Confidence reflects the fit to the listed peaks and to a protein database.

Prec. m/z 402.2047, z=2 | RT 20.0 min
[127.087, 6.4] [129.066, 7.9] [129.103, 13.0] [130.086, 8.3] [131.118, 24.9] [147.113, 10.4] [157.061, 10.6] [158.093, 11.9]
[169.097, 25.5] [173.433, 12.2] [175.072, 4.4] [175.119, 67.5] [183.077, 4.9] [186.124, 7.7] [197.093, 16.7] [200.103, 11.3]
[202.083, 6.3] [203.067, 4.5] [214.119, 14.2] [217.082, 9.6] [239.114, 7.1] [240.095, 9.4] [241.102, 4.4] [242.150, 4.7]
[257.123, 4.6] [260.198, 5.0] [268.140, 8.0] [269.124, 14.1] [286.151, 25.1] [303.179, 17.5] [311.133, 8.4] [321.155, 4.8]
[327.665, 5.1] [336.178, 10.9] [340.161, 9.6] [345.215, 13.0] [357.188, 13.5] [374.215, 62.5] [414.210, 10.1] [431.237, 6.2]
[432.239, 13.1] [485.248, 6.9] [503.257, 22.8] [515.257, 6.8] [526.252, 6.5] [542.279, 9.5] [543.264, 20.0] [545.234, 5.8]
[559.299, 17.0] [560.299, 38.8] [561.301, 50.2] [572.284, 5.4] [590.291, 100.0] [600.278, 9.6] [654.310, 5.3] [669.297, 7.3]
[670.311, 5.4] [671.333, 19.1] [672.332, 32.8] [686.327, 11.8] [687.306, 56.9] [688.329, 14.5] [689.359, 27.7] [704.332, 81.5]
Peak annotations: 175.12 is y(1) +R; 303.18 is y(2) +Q; 374.22 is y(3) +A; 503.26 is y(4) +E; 590.29 is y(5) +S; 704.33 is y(6) +N; 214.12 is b(2) +VN; 158.09 is y(1)-NH3; 286.15 is y(2)-NH3; 357.19 is y(3)-NH3; 485.25 is y(4)-H2O; 572.28 is y(5)-H2O; 686.33 is y(6)-H2O; 687.31 is y(6)-NH3; 197.09 is b(2)-NH3; 186.12 is a(2); 200.10 is internal-AQ; 202.08 is internal-NS; 217.08 is internal-SE
Sequence: VNSEAQR [99%]
Molecular formula: C31H54N12O13; Cleavages seen: 6 of 6; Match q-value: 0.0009; Protein: Coiled-coil domain-containing protein 13 (Ccdc13, D3YV10); Location: 419-425; Organism: Mus musculus; Precursor neutral mass: 802.395 Da

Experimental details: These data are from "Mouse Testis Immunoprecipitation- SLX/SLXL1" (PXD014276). This one is from Mus musculus. Recorded for this sample: material: testis lysate; treatment: SLX/SLXL1 antibody immunoprecipitation. Peptides were produced with trypsin as the protease. These are HCD spectra.